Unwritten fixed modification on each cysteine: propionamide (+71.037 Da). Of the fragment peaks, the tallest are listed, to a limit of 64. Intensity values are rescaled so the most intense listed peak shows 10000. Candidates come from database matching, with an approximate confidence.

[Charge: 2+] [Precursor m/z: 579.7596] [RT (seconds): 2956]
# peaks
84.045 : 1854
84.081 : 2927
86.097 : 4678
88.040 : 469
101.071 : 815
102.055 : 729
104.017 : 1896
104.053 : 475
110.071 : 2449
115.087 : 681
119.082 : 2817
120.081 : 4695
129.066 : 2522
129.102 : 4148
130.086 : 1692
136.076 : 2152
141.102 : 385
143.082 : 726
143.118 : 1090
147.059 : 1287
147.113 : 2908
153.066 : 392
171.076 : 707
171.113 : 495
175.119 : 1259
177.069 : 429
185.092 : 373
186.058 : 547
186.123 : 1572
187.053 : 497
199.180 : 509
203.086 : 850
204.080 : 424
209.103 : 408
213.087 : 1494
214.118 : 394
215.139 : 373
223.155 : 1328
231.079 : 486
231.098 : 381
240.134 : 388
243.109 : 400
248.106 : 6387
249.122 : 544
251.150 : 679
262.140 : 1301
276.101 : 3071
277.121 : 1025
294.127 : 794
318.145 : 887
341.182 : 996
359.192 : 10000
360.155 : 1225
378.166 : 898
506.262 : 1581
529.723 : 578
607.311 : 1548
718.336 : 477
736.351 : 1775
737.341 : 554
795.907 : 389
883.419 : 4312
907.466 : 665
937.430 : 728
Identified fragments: 147.113 (y1 +K), 262.140 (y2 +D), 359.192 (y3 +P), 506.262 (y4 +F), 607.311 (y5 +T), 736.351 (y6 +E), 883.419 (y7 +F), 276.101 (b2 +TC), 129.102 (y1-H2O), 130.086 (y1-NH3), 341.182 (y3-H2O), 718.336 (y6-H2O), 248.106 (a2), 185.092 (internal PD-CO), 213.087 (internal PD), 231.098 (internal ET), 249.122 (internal TF), 277.121 (internal FE), 360.155 (internal FPD), 378.166 (internal FET), 84.045 (Imm-E-H2O), 84.081 (Imm-K-NH3), 88.040 (Imm-D), 102.055 (Imm-E), 120.081 (Imm-F)
Possible identities: {"TCFETFPDK": "secure"}
Modified residues: only the fixed ones
Formula: C52H75N11O17S
Calculated mass: 1157.5063 Da
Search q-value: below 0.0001
Protein: Glycogen phosphorylase, brain form (PYGB, P11216)
Residues: 325-333
Organism: Homo sapiens
Neutral mass: 1157.505 Da
Order not shown by the fragments: T1-C2

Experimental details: The sample was sourced from Homo sapiens. Conditions of this sample: material: brain tissue, Brodmann area 39; extract: sarkosyl-insoluble fraction; clinical group: progressive supranuclear palsy. The digest was prepared with trypsin. Spectra were acquired by HCD fragmentation; the instrument was Q Exactive HF.